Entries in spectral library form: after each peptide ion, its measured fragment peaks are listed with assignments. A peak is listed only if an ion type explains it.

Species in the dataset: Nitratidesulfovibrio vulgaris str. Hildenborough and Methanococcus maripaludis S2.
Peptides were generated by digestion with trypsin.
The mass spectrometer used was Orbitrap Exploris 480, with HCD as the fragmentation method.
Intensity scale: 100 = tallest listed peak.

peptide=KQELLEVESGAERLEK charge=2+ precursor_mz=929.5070
129.1027|49 [y1-H2O]  239.1513|19 [b2-H2O]  240.1341|21 [b2-NH3]  257.1616|19 [b2]
258.1105|11 [int QE]  371.1927|15 [int QEL]  386.2047|28 [b3]  499.2888|37 [b4]
545.3432|18 [y4]  584.3828|11 [a5]  612.3738|44 [b5]  741.4171|38 [b6]
791.9288|10 [b14 2+]  792.4240|14 [y14-H2O 2+]  801.4224|16 [y14 2+]  802.4446|29 [y7]
840.4840|32 [b7]  856.4513|50 [b15 2+]  856.9499|78 [y15-NH3 2+]  865.4581|89 [y15 2+]
889.4780|61 [y8]  920.5010|51 [parent-H2O 2+]  920.9951|100 [parent-NH3 2+]  969.5306|25 [b8]
1018.5213|80 [y9]  1056.5541|10 [b9]  1117.5902|74 [y10]  1246.6320|89 [y11]
1359.7217|62 [y12]  1472.8044|29 [y13]  1601.8484|40 [y14]
Estimated probability: 0.99

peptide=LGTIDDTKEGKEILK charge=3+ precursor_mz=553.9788
129.1024|100 [y1-H2O]  130.0863|20 [y1-NH3]  143.1177|14 [a2]  147.1131|41 [y1]
171.1134|16 [b2]  187.1443|13 [y3 2+]  523.3124|19 [y9 2+]  638.3431|32 [y11 2+]
694.8849|20 [y12 2+]  745.4058|22 [y13 2+]  764.9189|27 [y14-H2O 2+]  765.4103|14 [y14-NH3 2+]
773.9220|71 [y14 2+]
Estimated probability: 0.99

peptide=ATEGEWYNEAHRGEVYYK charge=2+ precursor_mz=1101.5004
129.1027|10 [y1-H2O]  147.1138|10 [y1]  310.1767|28 [y2]  473.2395|48 [y3]
488.2003|15 [b5]  572.3134|19 [y4]  674.2807|14 [b6]  758.3714|18 [y6]
815.8496|43 [b14 2+]  857.9028|39 [y13 2+]  865.3836|58 [b15 2+]  914.4809|23 [y7]
946.9167|90 [b16 2+]  950.9352|41 [y15 2+]  1028.4521|57 [b17 2+]  1051.5380|27 [y8]
1065.9849|13 [y17 2+]  1080.4463|11 [b9]  1092.5081|89 [parent-H2O 2+]  1092.9904|100 [parent-NH3 2+]
1122.5651|29 [y9]  1251.6324|11 [y10]  1288.5297|12 [b11]  1365.6642|31 [y11]
1444.6366|13 [b12]  1528.7372|34 [y12]  1630.6882|15 [b14]  1714.8051|10 [y13]
1729.7787|15 [b15]
Estimated probability: 0.99